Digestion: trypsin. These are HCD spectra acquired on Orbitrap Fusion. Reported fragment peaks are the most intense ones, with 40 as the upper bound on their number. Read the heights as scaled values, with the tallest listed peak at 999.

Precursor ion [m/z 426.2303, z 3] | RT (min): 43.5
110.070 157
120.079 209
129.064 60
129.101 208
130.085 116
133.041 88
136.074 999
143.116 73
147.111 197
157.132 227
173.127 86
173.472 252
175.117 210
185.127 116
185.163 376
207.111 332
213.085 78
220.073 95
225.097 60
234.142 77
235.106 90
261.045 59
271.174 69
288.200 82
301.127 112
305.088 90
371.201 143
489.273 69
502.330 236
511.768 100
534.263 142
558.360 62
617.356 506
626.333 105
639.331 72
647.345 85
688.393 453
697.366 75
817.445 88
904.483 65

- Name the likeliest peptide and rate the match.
  LVC(+57.02)SGLLYHSK (prob. 99%)

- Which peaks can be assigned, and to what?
  136.07 = immonium Y | 185.16 = a2 | 129.10 = y1-H2O | 147.11 = y1 | 110.07 = immonium H | 371.20 = y3 | 534.26 = y4 | 130.09 = y1-NH3 | 305.09 = C(+57.02)SG internal | 133.04 = immonium C(cam) | 817.45 = y7 | 647.35 = y5 | 234.14 = y2 | 904.48 = y8

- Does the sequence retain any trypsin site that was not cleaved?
  No missed cleavages.

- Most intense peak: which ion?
  m/z: 136.074 | Ion: immonium Y | Description: the immonium ion of tyrosine

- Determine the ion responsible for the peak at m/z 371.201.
  The identity of the m/z 371.201 peak is y3: the last 3 residues (HSK), charge 1+.